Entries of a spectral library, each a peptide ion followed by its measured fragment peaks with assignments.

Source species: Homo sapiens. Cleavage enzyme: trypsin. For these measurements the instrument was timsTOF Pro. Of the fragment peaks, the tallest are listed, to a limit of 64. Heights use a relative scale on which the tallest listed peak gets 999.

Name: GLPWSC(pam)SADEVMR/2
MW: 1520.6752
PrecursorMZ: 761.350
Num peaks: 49
256.146 89 int PW-28
284.140 70 int PW
285.139 20
306.157 16 y2
371.174 37 int PWS
388.205 10 y3-17
405.228 37 y3
426.256 26
464.229 11
513.195 13
517.221 13
527.208 13
534.276 31 y4
535.178 13
541.276 21 b5
545.220 17 int PWSC(pam)
580.241 12
619.256 23 y10-17(2+)
624.289 14
627.765 24 y10(2+)
632.249 11 int PWSC(pam)S
632.763 10
649.296 26 y5
667.287 74 y11-18(2+)
676.294 999 y11(2+)
687.337 14
703.294 15
715.322 11 b6
720.335 68 y6
732.839 15 y12(2+)
740.343 12
802.349 11 b7
807.367 135 y7
819.319 16
831.426 10
873.396 13 b8
893.437 23
894.427 51
896.426 20
945.513 10
947.358 11
963.437 11
981.411 138 y8
1068.445 291 y9
1175.625 13
1177.471 11
1239.624 11
1254.524 58 y10
1351.581 57 y11
Match confidence: 99%

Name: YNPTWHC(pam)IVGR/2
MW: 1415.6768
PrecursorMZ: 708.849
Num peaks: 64
258.143 69
278.116 102 b2
296.183 72
327.140 64
329.186 86
359.158 71
365.871 77
399.170 77
448.218 107
474.253 76
476.237 73
510.746 120
522.269 94
554.294 64
558.772 327
559.270 357
560.333 85
561.289 128 y9-18(2+)
561.303 62
563.278 66
570.293 999 y9(2+)
580.282 61
581.784 69
602.340 74
613.254 74
618.343 237 y5
618.804 93 y10-17(2+)
620.317 73
627.315 303 y10(2+)
632.339 96
632.797 153
633.309 115
649.770 61
663.796 71
664.290 72
664.308 101
670.319 69
696.300 62
699.801 65
699.839 100 parent-18(2+)
700.334 262 parent-17(2+)
701.821 83
710.808 538
719.347 61
721.322 104
745.351 136
751.872 67
755.399 399 y6
809.359 107
818.435 110
872.473 72
896.454 72
941.474 307 y7
945.382 131
965.460 77
1019.478 128
1042.526 151 y8
1052.521 73
1122.419 75
1139.582 256 y9
1140.579 297 y9 iso1
1175.423 131
1175.447 106
1193.558 79
Match confidence: 99%